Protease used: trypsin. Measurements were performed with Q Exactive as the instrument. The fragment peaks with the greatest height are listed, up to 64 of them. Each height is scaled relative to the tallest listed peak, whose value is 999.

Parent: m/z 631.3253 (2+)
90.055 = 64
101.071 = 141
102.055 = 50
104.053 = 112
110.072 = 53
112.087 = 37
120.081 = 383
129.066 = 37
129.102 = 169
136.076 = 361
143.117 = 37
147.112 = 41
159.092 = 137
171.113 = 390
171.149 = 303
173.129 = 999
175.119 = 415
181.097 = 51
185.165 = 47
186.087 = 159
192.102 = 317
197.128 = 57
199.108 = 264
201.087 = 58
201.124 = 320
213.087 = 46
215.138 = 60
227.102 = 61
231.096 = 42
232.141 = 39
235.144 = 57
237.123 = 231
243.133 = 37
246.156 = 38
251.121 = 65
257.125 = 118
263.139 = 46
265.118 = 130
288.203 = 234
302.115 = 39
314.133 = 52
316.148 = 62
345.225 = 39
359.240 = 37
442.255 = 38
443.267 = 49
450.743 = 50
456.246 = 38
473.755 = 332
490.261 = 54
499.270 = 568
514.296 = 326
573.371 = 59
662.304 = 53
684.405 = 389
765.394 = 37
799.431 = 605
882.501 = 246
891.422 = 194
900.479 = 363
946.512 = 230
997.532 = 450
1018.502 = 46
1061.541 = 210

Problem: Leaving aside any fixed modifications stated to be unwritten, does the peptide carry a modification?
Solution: Yes, the peptide carries oxidation on M6.

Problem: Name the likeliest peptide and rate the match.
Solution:
#1 TVDPEM[Oxidation]TLALR, probability 99%

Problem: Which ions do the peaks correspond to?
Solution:
m/z 175.119: y1
m/z 288.203: y2
m/z 359.240: y3
m/z 573.371: y5
m/z 946.512: y8
m/z 473.755: y8(2+)
m/z 201.124: b2
m/z 316.148: b3
m/z 882.501: y8-CH4SO
m/z 997.532: y9-CH4SO
m/z 173.129: a2
m/z 102.055: Imm-E
m/z 104.053: Imm-M
m/z 112.087: Imm-R-NH3